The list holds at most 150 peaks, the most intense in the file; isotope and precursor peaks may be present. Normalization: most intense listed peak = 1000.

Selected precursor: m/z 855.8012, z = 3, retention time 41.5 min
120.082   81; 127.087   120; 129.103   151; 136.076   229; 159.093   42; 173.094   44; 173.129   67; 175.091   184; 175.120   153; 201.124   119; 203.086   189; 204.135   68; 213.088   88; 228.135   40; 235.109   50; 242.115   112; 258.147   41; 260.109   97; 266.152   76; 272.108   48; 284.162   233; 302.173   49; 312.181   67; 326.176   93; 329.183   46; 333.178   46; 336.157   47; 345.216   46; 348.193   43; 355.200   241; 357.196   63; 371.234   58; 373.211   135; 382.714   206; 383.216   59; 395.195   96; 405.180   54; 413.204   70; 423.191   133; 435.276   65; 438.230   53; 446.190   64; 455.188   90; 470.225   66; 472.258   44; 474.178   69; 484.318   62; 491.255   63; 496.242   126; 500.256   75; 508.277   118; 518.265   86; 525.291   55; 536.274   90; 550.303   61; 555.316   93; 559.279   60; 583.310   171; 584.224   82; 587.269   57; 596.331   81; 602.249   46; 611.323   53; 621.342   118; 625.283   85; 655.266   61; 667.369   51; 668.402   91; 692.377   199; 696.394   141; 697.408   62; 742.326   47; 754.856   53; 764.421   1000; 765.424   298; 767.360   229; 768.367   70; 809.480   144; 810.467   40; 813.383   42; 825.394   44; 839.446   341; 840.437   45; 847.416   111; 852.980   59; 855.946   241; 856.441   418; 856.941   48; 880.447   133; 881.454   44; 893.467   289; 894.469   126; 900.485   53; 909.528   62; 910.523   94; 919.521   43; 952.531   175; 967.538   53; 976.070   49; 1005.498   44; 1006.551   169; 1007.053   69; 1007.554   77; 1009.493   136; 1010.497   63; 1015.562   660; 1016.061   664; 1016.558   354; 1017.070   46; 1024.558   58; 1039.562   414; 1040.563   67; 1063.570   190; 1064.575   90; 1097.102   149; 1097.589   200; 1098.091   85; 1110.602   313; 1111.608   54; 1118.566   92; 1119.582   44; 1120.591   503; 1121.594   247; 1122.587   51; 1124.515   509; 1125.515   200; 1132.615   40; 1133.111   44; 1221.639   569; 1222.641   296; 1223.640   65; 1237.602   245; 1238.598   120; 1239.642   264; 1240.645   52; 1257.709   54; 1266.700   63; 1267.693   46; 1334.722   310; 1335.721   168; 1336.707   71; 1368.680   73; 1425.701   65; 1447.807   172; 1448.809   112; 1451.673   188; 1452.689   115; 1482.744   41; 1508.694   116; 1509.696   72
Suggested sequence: LSTAYPDISGLLLTGGLEPAANVHR (0.99)
Modifications: none
Mass error: +8.5 ppm
Species: Nitratidesulfovibrio vulgaris
Neutral mass: 2564.382 Da
Peak assignments:
m/z 136.076: immonium Y
m/z 173.094: TA internal
m/z 173.129: a2+
m/z 175.120: y1+
m/z 201.124: b2+
m/z 213.088: PD internal
m/z 228.135: GGL internal
m/z 235.109: AY internal
m/z 258.147: ISG internal
m/z 284.162: b3-H2O+
m/z 302.173: b3+
m/z 312.181: y2+
m/z 329.183: LTGG internal
m/z 336.157: TAY internal
m/z 345.216: a4+
m/z 355.200: b4-H2O+
m/z 371.234: ISGL internal
m/z 373.211: b4+
m/z 382.714: y7++
m/z 383.216: y7++ isotope
m/z 413.204: PDIS internal
m/z 423.191: STAY internal
m/z 438.230: y8-H2O++
m/z 470.225: PDISG internal
m/z 508.277: a5+
m/z 518.265: b5-H2O+
m/z 525.291: y4+
m/z 536.274: b5+
m/z 583.310: PDISGL internal
m/z 596.331: y5+
m/z 611.323: y12++
m/z 667.369: y6+
m/z 764.421: y7+
m/z 765.424: y7+ isotope
m/z 852.980: y17++
m/z 893.467: y8+
m/z 894.469: y8+ isotope
m/z 909.528: y18++
m/z 1005.498: b10+
m/z 1006.551: y9+
m/z 1007.554: y9+ isotope
m/z 1015.562: y20++
m/z 1016.061: y20++ isotope
m/z 1016.558: y20++ 2nd isotope
m/z 1063.570: y10+
m/z 1064.575: y10+ isotope
m/z 1097.102: y21++
m/z 1118.566: b11+
m/z 1120.591: y11+
m/z 1121.594: y11+ isotope
m/z 1132.615: y22++
m/z 1133.111: y22++ isotope
m/z 1221.639: y12+
m/z 1222.641: y12+ isotope
m/z 1223.640: y12+ 2nd isotope
m/z 1334.722: y13+
m/z 1335.721: y13+ isotope
m/z 1447.807: y14+
m/z 1448.809: y14+ isotope

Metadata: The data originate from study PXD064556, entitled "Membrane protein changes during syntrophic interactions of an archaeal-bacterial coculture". The study covers Nitratidesulfovibrio vulgaris str. Hildenborough and Methanococcus maripaludis S2. Sample conditions: material: whole cells; medium: CCMA medium, anaerobic, 37 °C; time: stationary phase. Enzyme: trypsin. The measurements used Orbitrap Exploris 480 as the mass spectrometer and HCD for fragmentation.